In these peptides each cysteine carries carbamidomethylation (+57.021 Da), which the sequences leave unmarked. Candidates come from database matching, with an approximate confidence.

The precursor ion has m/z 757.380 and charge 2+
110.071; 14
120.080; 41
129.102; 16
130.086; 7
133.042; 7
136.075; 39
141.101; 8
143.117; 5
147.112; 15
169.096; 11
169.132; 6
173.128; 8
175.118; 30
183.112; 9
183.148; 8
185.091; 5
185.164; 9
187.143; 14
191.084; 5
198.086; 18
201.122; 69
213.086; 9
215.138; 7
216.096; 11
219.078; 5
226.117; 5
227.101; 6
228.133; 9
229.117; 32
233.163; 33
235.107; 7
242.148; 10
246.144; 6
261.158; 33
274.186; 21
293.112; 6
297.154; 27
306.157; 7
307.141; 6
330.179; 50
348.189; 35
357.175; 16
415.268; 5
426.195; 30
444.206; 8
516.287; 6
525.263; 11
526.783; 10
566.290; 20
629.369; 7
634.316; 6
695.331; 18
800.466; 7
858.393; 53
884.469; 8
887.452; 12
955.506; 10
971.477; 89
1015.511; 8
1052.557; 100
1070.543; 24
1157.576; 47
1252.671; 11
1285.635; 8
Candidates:
* DLQSVLYEYEVR - 0.99
Modifications: none
Monoisotopic mass: 1512.7460 Da
Explained intensity: 48%
From protein: Envoplakin-like (LOC115575925, A0A671TZM8)
Location: 487-498
Precursor neutral mass: 1512.745 Da
Stretches of unproven order: D1-L2, Y9-E10
Explained peaks: 971.477 -> y7; 201.122 -> a2; 858.393 -> y6; 1157.576 -> y9; 136.075 -> imm. Y; 229.117 -> b2; 426.195 -> b4-H2O; 175.118 -> y1; 1070.543 -> y8; 274.186 -> y2; 566.290 -> y4; 198.086 -> QS-H2O internal; 695.331 -> y5; 357.175 -> b3; 525.263 -> b5-H2O; 216.096 -> QS internal; 242.148 -> LQ internal; 444.206 -> b4; 1285.635 -> y10; 634.316 -> y10-H2O(2+); 293.112 -> YE internal
Probable co-eluting peptide: LFSLPAQPLWNAR, charge 2, m/z 756.92; its peaks: 261.158 -> b2; 348.189 -> b3; 884.469 -> y7; 955.506 -> y8; 1052.557 -> y9; 1252.671 -> y11

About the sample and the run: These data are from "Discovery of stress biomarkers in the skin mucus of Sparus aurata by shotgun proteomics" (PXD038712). The biological source of the sample is Sparus aurata. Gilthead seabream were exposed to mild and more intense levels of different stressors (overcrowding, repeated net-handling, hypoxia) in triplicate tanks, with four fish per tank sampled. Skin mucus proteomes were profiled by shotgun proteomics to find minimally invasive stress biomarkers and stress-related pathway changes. The proteins underwent trypsin digestion. Acquisition was done on Q Exactive.